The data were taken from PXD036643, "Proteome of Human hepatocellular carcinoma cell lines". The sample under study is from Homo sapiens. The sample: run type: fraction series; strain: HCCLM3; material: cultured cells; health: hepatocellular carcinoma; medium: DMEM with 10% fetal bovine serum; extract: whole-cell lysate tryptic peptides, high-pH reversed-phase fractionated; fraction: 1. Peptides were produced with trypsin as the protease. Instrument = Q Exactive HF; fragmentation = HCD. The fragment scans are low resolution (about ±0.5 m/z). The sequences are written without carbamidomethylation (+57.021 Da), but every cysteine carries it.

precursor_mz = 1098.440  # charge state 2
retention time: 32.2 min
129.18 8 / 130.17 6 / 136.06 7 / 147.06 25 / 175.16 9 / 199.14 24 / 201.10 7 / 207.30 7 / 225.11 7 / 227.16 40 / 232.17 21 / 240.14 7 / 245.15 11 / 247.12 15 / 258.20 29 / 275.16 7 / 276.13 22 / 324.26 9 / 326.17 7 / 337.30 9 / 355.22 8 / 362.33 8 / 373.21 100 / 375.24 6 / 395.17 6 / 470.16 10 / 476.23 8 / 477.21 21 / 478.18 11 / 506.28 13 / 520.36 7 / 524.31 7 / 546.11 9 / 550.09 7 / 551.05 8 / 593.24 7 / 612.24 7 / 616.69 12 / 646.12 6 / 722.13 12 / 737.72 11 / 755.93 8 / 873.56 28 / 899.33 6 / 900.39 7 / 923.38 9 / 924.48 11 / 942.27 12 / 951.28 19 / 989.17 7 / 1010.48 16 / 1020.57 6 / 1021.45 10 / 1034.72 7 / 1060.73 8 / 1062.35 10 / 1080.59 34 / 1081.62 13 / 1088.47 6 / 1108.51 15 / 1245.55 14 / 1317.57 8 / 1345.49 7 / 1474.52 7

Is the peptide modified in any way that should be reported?
No, none to report.

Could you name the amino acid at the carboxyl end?
That is lysine (K).

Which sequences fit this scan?
MDDDSYSHHSGLEYADPEK
Estimated probability: 99%

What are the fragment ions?
373.21 -> y3 | 258.20 -> y2-H2O | 147.06 -> y1 | 276.13 -> y2 | 477.21 -> b4 | 951.28 -> b8 | 247.12 -> b2 | 1108.51 -> y10 | 1245.55 -> y11 | 616.69 -> b11++ | 737.72 -> b13++ | 1021.45 -> y9 | 470.16 -> y4-H2O | 546.11 -> b5-H2O | 923.38 -> a8 | 1317.57 -> a12 | 129.18 -> y1-H2O | 355.22 -> y3-H2O | 136.06 -> Y immonium | 1345.49 -> b12 | 1474.52 -> b13 | 1088.47 -> b9

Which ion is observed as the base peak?
What appears at m/z 373.21 is y3, namely the last 3 residues (PEK), charge 1+.

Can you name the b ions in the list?
b2, b4, b8, b9, b11, b12 and b13.

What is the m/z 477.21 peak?
The ion b4 gives the peak at m/z 477.21; it corresponds to the first 4 residues (MDDD), charge 1+.

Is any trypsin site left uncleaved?
No.